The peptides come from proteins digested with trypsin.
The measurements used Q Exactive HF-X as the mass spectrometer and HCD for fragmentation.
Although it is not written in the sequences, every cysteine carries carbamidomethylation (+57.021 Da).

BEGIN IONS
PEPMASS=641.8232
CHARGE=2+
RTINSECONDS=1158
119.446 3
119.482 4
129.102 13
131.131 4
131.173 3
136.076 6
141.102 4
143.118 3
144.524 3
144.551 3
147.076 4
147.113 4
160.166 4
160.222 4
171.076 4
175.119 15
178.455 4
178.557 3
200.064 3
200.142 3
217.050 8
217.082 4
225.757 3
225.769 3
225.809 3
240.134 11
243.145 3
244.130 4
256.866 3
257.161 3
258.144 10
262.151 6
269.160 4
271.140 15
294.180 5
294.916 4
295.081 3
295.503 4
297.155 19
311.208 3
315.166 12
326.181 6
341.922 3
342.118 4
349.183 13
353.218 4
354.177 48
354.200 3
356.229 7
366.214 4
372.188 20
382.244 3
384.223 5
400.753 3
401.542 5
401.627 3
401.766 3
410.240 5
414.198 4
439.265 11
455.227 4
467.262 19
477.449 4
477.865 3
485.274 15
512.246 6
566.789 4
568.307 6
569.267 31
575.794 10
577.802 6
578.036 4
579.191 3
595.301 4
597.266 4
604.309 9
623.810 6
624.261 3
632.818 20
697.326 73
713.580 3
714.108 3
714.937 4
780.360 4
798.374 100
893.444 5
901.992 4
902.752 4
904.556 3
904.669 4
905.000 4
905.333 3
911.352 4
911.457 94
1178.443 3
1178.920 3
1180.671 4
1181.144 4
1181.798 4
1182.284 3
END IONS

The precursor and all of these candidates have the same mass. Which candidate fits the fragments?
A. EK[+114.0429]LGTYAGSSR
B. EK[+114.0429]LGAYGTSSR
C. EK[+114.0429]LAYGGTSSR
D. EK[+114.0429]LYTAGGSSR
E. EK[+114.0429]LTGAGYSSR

The answer is E, EK[+114.0429]LTGAGYSSR. Match counts for b and y ions: 7 for A, 7 for B, 7 for C, 7 for D and 10 for E.

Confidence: confident
Fragment ions:
136.076: imm Y
175.119: y1+
262.151: y2+
349.183: y3+
354.177: b2-H2O+
356.229: internal K[+114.0429]L
372.188: b2+
467.262: b3-H2O+
485.274: b3+
512.246: y4+
568.307: b4-H2O+
569.267: y5+
632.818: precursor-H2O++
697.326: y7+
780.360: y8-H2O+
798.374: y8+
893.444: y9-H2O+
911.457: y9+